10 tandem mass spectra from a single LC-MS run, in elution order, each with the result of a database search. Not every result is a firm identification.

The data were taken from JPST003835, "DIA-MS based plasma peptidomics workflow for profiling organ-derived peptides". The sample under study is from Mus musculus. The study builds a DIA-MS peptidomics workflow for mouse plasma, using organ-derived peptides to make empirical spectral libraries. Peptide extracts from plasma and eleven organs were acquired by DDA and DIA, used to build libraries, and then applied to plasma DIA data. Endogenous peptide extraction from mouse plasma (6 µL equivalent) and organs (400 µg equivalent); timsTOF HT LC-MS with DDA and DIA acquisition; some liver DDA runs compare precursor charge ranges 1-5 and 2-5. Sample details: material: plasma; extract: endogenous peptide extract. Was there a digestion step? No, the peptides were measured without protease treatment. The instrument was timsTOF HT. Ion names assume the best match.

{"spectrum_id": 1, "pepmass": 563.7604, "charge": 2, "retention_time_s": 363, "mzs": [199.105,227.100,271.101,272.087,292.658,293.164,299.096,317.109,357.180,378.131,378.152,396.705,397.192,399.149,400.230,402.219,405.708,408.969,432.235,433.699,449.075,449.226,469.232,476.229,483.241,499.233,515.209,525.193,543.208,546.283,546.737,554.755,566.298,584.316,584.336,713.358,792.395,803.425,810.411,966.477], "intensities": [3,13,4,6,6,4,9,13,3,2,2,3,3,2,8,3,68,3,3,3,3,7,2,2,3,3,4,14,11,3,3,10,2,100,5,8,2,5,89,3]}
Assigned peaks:
292.658 y5++
299.096 b4-H2O
317.109 b4
357.180 y6++
396.705 y7-H2O++
397.192 y7-NH3++
400.230 y3
405.708 y7++
449.226 y8++
515.209 a6
525.193 b6-H2O
543.208 b6
554.755 parent-H2O++
584.316 y5
713.358 y6
792.395 y7-H2O
810.411 y7
First choice: GDGSPEPSPRE-(-0.98)
Probability: 99%
Next best: none found
Chemical formula: C45H71N15O19
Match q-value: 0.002
Order not fixed by the main ion series: G1-G3, P7-S8, P9-E11

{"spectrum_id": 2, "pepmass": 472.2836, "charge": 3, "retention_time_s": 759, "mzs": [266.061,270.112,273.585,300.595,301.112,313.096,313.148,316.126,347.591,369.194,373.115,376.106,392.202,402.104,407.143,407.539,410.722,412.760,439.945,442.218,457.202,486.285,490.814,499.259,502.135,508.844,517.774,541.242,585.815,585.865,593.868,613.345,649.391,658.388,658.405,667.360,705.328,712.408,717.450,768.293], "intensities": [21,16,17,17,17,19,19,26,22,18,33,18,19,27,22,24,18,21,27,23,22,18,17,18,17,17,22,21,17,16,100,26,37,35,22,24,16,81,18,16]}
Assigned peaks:
593.868 y11++
649.391 y12-H2O++
658.388 y12++
First choice: VEGNSKGTLKILR
Probability: 60%
Next best: none found

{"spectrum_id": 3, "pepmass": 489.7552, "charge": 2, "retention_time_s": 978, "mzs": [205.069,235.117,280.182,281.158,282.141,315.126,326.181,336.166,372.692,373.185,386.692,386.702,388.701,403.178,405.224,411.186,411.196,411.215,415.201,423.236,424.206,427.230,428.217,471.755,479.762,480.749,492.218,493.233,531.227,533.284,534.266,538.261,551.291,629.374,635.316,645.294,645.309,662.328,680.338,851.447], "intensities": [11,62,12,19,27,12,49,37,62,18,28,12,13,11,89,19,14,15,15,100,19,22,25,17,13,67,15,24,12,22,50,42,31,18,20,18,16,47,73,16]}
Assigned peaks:
235.117 internal-PH
281.158 b3-H2O
282.141 b3-NH3
326.181 y3
386.692 b7-H2O++
388.701 y7-NH3++
405.224 y4-H2O
411.186 b4-NH3
415.201 b8-H2O++
423.236 y4
424.206 b8++
428.217 b4
480.749 parent-H2O++
492.218 internal-EQPH
534.266 y5-NH3
538.261 b5-H2O
551.291 y5
635.316 b6-H2O
662.328 y6-H2O
680.338 y6
First choice: QGLEQPHGL
Probability: 99%
Next best: none found
Chemical formula: C42H67N13O14
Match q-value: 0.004
Order not fixed by the main ion series: Q1-L3, H7-G8

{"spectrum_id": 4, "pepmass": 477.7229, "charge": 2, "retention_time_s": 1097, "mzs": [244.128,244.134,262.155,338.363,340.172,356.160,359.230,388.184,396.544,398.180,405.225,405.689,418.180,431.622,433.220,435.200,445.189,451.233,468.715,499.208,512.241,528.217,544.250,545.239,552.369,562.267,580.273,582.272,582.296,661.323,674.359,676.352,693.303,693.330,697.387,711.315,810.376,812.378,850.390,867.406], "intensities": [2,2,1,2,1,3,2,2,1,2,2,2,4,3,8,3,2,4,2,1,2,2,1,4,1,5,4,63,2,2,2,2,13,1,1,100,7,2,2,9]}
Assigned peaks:
244.128 b3
356.160 y5++
405.689 y6++
418.180 y3-NH3
433.220 internal-EFR
435.200 y3
468.715 parent-H2O++
582.272 y4
676.352 b6
693.303 y5-H2O
711.315 y5
810.376 y6
850.390 y7-NH3
867.406 y7
First choice: SGVEFREM
Probability: 99%
Next best: none found
Chemical formula: C40H63N11O14S
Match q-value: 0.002
Order not fixed by the main ion series: E7-M8

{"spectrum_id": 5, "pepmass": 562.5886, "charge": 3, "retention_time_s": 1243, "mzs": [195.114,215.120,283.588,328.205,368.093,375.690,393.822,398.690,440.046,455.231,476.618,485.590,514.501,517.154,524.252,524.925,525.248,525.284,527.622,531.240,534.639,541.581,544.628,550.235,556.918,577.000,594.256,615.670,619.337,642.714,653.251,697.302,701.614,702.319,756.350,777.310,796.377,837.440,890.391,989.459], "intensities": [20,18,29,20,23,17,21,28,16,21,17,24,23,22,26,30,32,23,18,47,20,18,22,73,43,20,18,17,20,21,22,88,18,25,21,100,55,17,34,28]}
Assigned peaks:
398.690 y6++
455.231 y7++
531.240 b5
550.235 y4
556.918 parent-NH3+++
697.302 y5
777.310 b7
796.377 y6
890.391 b8
989.459 b9
First choice: DGTKEMDIVFHEHQ
Probability: 90%
Next best: none found
Chemical formula: C72H108N20O25S
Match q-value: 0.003
Order not fixed by the main ion series: D1-E5, M6-D7, H11-Q14

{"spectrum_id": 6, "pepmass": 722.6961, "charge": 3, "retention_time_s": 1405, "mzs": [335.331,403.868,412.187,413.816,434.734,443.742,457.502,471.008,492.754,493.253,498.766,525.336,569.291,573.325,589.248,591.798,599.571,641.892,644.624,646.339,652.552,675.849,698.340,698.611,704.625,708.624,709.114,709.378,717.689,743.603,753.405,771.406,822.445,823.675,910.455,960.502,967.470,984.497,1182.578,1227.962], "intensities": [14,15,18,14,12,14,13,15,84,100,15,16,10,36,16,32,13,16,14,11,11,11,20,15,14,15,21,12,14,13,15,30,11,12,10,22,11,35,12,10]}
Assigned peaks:
434.734 b8++
492.754 y9++
493.253 y9++ isotope
498.766 b9++
525.336 internal-PKVSL
573.325 y5
591.798 b11++
698.340 y13++
753.405 b7-H2O
771.406 b7
960.502 y18++
967.470 y9-NH3
984.497 y9
1182.578 b11
First choice: MDPKVSLPQGEPQGEPLEKS
Probability: 90%
Next best: none found
Chemical formula: C93H152N24O33S
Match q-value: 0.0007
Order not fixed by the main ion series: M1-D2, P3-L7, G10-E11, P12-E15, P16-S20

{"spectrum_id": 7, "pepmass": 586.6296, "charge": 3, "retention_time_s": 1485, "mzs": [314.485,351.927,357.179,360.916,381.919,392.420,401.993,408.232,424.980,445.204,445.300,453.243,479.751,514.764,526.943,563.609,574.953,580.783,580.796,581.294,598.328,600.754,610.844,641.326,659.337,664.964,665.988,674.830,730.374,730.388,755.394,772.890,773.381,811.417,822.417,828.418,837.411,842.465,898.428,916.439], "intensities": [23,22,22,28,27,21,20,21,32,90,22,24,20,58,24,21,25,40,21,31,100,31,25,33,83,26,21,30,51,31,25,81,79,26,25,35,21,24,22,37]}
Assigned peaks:
445.204 y4
453.243 internal-TLHT
514.764 b9++
580.783 y11++
598.328 b5
641.326 y6-H2O
659.337 y6
730.374 y7
772.890 y14++
822.417 y15++
898.428 y9-H2O
916.439 y9
First choice: NVERVPFDAATLHTST
Probability: 90%
Next best: none found
Chemical formula: C76H120N22O26
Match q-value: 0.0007
Order not fixed by the main ion series: E3-V5, P6-F7, D8-A9, T11-L12, H13-T16

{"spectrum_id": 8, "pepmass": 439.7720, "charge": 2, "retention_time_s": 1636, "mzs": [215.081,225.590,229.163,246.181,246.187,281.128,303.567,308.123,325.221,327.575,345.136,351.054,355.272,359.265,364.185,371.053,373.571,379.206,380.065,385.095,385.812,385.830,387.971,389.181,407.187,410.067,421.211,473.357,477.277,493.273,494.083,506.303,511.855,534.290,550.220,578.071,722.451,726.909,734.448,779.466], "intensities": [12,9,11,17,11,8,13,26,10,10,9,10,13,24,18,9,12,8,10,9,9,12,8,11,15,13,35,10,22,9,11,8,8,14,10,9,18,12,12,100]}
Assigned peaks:
246.181 y2
359.265 y3
389.181 b3-H2O
407.187 b3
First choice: DKYILKV
Probability: 30%
Next best: VGSYILKV, 30%
The evidence is split between these peptides.

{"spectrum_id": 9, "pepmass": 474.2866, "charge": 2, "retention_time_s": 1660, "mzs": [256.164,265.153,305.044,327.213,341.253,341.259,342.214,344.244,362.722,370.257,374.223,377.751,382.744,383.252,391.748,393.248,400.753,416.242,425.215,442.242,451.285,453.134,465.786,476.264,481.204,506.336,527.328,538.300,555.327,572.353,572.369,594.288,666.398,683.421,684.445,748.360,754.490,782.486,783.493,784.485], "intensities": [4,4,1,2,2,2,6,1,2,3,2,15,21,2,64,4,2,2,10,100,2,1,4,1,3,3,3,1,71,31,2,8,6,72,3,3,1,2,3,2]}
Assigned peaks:
265.153 y2
327.213 b3
341.253 internal-IKV
342.214 b6++
382.744 b7-H2O++
391.748 b7++
393.248 y3
425.215 b4-NH3
442.242 b4
506.336 y4
527.328 a5
538.300 b5-NH3
555.327 b5
666.398 b6-NH3
683.421 b6
754.490 a7
782.486 b7
First choice: RGIDIKVF
Probability: 99%
Next best: none found
Chemical formula: C44H74N12O11
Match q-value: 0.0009
Order not fixed by the main ion series: R1-I3

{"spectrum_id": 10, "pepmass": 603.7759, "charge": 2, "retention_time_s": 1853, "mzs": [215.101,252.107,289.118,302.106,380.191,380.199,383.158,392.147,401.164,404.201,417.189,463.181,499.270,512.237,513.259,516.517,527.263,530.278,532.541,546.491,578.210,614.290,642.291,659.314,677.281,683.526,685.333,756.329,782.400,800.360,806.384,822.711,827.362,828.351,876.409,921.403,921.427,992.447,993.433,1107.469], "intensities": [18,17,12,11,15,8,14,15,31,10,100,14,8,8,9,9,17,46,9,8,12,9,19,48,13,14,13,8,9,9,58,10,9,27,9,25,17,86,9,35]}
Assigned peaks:
215.101 b2
252.107 internal-HN
380.191 internal-ELH
383.158 b4-H2O
392.147 internal-DFE
401.164 b4
417.189 y3
463.181 internal-ADFE
512.237 b9-H2O++
527.263 internal-FELH
530.278 y4
642.291 y5-NH3
659.314 y5
677.281 b6
806.384 y6
921.403 y7
992.447 y8
1107.469 y9
First choice: VDADFELHNF
Probability: 99%
Next best: none found
Chemical formula: C55H75N13O18
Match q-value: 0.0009
Order not fixed by the main ion series: H8-F10